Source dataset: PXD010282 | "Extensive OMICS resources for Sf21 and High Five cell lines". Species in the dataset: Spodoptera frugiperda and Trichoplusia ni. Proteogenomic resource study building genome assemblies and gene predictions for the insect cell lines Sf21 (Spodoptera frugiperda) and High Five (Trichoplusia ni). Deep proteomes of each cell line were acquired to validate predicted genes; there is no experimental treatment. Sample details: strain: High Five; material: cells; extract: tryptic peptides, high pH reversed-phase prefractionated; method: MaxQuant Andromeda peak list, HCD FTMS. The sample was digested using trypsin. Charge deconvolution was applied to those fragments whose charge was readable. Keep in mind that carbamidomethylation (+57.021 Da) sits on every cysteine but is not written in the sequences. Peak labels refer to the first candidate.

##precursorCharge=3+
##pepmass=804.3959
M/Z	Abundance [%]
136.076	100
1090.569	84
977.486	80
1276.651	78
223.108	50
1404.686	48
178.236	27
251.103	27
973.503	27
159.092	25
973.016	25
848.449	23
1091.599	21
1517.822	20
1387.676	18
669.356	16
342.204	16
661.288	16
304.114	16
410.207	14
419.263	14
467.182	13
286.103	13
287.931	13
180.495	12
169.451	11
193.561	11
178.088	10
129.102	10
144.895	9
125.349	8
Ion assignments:
ion	m/z
y1-H2O	129.102
immonium Y	136.076
immonium W	159.092
a2	223.108
b2	251.103
internal STD-H2O	286.103
internal STD	304.114
y4	419.263
b4	467.182
y8	848.449
y18^2+	973.016
y9	977.486
y10	1090.569
y11	1276.651
y12-NH3	1387.676
y12	1404.686
y13	1517.822
Rank 1: YSTDPTASALQWLEAEQTSGKK (probable)
PTMs: none | Explained intensity: 75% | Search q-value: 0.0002 | Protein match: Leukotriene A-4 hydrolase isoform X1 (LOC113504874, A0A7E5WQX7) | Species: Trichoplusia ni | Residues whose order the peaks leave open: Y1-S2, T3-D4, P5-A9, A15-T18, S19-K22